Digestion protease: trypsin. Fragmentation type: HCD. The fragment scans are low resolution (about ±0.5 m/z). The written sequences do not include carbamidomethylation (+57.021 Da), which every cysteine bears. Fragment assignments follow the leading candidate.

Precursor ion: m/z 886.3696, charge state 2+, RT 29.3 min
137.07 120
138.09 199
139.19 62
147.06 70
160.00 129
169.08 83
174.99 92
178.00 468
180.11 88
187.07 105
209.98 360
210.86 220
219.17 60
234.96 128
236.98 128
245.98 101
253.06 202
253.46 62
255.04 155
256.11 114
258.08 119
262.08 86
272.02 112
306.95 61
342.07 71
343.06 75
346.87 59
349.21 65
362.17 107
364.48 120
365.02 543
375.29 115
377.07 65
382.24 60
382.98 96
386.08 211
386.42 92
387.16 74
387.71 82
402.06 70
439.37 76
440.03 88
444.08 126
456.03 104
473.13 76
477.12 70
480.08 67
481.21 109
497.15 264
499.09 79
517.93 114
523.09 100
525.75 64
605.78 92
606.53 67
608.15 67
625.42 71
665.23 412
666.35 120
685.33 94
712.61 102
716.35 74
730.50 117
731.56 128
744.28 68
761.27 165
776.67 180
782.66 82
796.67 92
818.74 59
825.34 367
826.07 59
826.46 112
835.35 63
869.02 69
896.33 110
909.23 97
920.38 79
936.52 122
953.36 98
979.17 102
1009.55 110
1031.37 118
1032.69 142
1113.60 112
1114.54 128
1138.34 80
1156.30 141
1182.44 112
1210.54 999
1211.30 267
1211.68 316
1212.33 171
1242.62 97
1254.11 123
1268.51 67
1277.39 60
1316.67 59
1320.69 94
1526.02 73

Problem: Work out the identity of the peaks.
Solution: 174.99 [y1 +R] | 272.02 [y2 +P] | 343.06 [y3 +A] | 440.03 [y4 +P] | 497.15 [y5 +G] | 665.23 [y7 +PA] | 825.34 [y8 +C] | 953.36 [y9 +Q] | 477.12 [y9^2] | 1113.60 [y10 +C] | 1210.54 [y11 +P] | 605.78 [y11^2] | 255.04 [y2-NH3] | 480.08 [y5-NH3] | 386.08 [b3-H2O] | 473.13 [b4-H2O] | 666.35 [y7 13C]

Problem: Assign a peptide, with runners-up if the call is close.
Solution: QDCSAPCQCPAGPAPR, almost certain, 99%

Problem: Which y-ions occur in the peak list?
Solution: y1, y2, y3, y4, y5, y7, y8, y9, y10 and y11.